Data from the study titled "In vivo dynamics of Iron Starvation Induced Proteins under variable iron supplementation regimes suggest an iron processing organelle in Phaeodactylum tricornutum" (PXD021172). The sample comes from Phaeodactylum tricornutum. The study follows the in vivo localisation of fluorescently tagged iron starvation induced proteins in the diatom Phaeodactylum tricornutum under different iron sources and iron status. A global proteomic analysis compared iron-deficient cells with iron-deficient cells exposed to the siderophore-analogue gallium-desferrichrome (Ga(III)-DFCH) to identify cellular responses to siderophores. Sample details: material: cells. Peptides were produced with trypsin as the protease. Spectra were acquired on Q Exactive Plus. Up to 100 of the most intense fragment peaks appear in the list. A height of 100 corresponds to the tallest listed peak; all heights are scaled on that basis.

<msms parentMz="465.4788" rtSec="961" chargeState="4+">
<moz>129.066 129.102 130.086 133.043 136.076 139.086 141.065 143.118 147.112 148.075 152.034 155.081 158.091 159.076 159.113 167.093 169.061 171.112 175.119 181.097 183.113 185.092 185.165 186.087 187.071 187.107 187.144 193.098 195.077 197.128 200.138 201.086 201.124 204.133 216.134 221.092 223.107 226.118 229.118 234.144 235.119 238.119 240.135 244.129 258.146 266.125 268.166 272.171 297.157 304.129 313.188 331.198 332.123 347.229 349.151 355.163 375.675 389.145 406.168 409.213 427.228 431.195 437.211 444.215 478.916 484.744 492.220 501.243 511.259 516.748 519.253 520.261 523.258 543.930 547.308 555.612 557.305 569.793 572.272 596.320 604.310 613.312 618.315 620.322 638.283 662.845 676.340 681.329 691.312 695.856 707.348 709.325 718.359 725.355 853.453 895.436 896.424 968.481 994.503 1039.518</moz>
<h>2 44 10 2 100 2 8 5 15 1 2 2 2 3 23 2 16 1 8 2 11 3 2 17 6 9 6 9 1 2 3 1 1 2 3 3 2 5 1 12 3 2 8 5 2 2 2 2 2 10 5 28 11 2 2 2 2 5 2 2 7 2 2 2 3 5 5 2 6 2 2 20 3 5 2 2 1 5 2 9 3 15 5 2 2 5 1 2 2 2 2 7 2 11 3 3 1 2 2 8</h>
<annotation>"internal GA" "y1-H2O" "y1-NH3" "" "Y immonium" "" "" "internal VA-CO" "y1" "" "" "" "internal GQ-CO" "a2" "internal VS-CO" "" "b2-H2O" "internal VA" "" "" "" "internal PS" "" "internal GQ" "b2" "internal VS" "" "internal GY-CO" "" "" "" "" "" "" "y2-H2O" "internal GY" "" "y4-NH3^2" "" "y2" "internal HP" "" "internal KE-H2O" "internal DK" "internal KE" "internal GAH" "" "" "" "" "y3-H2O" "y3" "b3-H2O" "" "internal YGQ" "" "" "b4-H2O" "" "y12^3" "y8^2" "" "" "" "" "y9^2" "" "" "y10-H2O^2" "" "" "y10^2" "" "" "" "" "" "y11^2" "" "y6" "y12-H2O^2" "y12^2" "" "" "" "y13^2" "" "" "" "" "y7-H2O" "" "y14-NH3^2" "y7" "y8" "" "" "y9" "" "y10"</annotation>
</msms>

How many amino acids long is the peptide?
Its length is 18 residues.

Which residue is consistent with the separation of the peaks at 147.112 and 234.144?
Gap: 87.032 | Match: serine (S) | Residue mass: 87.032

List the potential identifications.
#1 EGYGQVSVADKEGAHPSK 0.99

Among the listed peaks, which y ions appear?
y1, y2, y3, y6, y7, y8, y9, y10, y11, y12 and y13.

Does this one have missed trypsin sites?
Total missed: 1 (after K11).

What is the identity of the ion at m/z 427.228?
The peak at m/z 427.228 is assigned to y8^2, which represents the last 8 residues (KEGAHPSK), charge 2+.

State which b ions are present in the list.
b2.